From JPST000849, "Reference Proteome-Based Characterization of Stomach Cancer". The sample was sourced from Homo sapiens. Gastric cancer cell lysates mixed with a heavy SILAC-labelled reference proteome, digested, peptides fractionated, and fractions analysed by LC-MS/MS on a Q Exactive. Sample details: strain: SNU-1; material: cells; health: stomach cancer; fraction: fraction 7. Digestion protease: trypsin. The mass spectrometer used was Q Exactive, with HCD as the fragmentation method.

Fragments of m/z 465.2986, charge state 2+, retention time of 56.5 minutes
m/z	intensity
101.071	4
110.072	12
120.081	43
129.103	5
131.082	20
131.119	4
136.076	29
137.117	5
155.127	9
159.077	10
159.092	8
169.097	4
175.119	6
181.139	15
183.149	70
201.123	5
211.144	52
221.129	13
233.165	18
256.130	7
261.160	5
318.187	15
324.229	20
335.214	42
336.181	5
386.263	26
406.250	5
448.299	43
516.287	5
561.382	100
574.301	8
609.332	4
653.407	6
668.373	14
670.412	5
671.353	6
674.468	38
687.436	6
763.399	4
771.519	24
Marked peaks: 181.139: y1 +R[Label:13C(6)], 335.214: y3 +PG, 448.299: y4 +L, 561.382: y5 +L, 674.468: y6 +L, 771.519: y7 +P, 386.263: y7^2+, 159.077: b2 +SA, 256.130: b3 +P, 318.187: y3-17, 131.082: a2, 169.097: internal AP, 183.149: internal PL-28, 211.144: internal PL, 324.229: internal PLL
Top hit: SAPLLLPGR[Label:13C(6)], secure
Molecular formula: C36[13C]6H74N12O11
Monoisotopic mass: 928.5801 Da
Precursor mass error: +2.7 ppm
Cleavages seen: 6 of 8
Source protein: NAD(P) transhydrogenase, mitochondrial (NNT, Q13423)
Order not shown by the fragments: S1-A2, P7-G8